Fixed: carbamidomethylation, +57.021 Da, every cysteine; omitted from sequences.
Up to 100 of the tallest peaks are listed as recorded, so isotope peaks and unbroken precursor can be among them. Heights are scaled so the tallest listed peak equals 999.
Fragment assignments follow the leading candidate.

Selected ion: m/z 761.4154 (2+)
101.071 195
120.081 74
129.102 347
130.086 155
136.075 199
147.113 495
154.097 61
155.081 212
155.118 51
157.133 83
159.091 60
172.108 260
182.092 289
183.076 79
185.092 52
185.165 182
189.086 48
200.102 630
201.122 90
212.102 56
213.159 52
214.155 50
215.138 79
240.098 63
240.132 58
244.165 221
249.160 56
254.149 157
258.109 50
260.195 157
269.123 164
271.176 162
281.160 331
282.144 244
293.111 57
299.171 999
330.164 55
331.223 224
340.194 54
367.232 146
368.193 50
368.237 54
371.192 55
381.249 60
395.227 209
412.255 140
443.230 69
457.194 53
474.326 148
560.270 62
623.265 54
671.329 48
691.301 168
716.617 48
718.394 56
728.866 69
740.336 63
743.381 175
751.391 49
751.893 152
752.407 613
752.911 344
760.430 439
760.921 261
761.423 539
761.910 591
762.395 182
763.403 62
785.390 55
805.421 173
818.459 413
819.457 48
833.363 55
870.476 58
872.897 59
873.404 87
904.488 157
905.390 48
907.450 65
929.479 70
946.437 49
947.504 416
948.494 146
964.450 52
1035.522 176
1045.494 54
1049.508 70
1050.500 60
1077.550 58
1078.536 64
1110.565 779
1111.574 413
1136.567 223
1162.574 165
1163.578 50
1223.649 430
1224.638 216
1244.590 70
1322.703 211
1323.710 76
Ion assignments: 299.17: b3, 1110.57: y9, 200.10: b2, 752.41: precursor-H2O++, 147.11: y1, 1223.65: y10, 947.50: y8, 818.46: y7, 1111.57: y9 isotope, 129.10: y1-H2O, 752.91: precursor-H2O++ isotope, 281.16: b3-H2O, 182.09: b2-H2O, 172.11: a2, 282.14: b3-NH3, 395.23: b4-NH3, 136.08: Imm-Y, 101.07: a1, 185.17: VI-CO internal, 271.18: a3, 260.20: y2, 130.09: y1-NH3, 474.33: y4, 412.26: b4, 183.08: b2-NH3, 215.14: TL internal, 240.10: EQ-H2O internal, 293.11: YE internal, 213.16: VI internal, 258.11: EQ internal, 819.46: y7 isotope
Candidate: QAVIYESEQTLIK
Match probability: 0.90
Runners-up: none found
Modified residues: none; Formula: C68H112N16O23; Theoretical neutral mass: 1520.8086 Da; Precursor mass error: +5.0 ppm; Share of listed intensity explained: 53%; Protein's organism: Homo sapiens; Precursor neutral mass: 1520.816 Da

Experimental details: The specimen is from Homo sapiens. Sample details: material: colorectal tissue, microdissected cells (FFPE); clinical group: adenoma. Proteolytic enzyme: trypsin. Ion dissociation was performed by HCD.